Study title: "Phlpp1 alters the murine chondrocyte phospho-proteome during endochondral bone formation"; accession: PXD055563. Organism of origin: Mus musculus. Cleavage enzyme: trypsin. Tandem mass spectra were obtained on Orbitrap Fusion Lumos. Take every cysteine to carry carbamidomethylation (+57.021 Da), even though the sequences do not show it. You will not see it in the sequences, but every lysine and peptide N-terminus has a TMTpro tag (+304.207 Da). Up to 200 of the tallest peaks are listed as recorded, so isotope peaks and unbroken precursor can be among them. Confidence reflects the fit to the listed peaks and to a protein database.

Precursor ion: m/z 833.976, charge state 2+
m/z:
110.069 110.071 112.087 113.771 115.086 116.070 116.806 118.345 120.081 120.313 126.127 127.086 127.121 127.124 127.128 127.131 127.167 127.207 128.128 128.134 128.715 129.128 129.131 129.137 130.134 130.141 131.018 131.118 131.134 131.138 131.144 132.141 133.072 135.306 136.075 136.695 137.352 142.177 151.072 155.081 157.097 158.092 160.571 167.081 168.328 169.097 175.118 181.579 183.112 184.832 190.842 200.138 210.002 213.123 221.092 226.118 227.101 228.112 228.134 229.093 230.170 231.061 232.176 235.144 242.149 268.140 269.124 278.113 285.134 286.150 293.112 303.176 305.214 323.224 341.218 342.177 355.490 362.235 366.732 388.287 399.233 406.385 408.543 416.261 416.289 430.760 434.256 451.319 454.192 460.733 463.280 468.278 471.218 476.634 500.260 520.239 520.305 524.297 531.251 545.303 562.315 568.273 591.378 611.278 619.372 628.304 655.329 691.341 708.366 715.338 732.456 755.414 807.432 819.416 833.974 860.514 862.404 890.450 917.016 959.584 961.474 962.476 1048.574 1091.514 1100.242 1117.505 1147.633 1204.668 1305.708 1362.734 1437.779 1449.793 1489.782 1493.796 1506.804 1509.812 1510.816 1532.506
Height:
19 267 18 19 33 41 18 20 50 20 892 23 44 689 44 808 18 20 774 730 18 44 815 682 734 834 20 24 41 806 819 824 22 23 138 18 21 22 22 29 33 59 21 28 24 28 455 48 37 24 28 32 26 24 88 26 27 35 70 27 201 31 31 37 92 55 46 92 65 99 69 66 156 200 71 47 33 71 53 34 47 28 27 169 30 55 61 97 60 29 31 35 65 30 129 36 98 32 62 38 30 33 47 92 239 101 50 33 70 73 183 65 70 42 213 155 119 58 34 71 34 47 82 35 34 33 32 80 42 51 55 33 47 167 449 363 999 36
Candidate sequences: {"GTGVIQVYEIQR": 0.99}
Molecular formula: C68[13C]7H124N18[15N]2O22
Bond coverage: 11 of 11
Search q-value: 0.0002
Precursor neutral mass: 1665.937 Da
Residues the ladder does not order: none
Peak assignments: immonium R-NH3 = 112.087 | reporter ion = 126.127 | reporter ion = 127.121 | reporter ion = 127.124 | reporter ion = 127.128 | reporter ion = 127.131 | reporter ion = 128.128 | reporter ion = 128.134 | reporter ion = 129.128 | reporter ion = 129.131 | reporter ion = 129.137 | reporter ion = 130.134 | reporter ion = 130.141 | reporter ion = 131.134 | reporter ion = 131.138 | reporter ion = 131.144 | reporter ion = 132.141 | immonium Y = 136.075 | y1-NH3 = 158.092 | y1 = 175.118 | y2-NH3 = 286.150 | y2 = 303.176 | intact tag = 305.214 | internal-VIQ = 341.218 | b1 = 362.235 | y3-NH3 = 399.233 | y3 = 416.261 | b2 = 463.280 | internal-QVYE = 520.239 | b3 = 520.305 | y4 = 545.303 | a4 = 591.378 | b4 = 619.372 | y5-NH3 = 691.341 | y5 = 708.366 | b5 = 732.456 | y6 = 807.432 | precursor++ = 833.974 | b6 = 860.514 | b7 = 959.584 | y8 = 1048.574 | y9 = 1147.633 | y10 = 1204.668 | y11 = 1305.708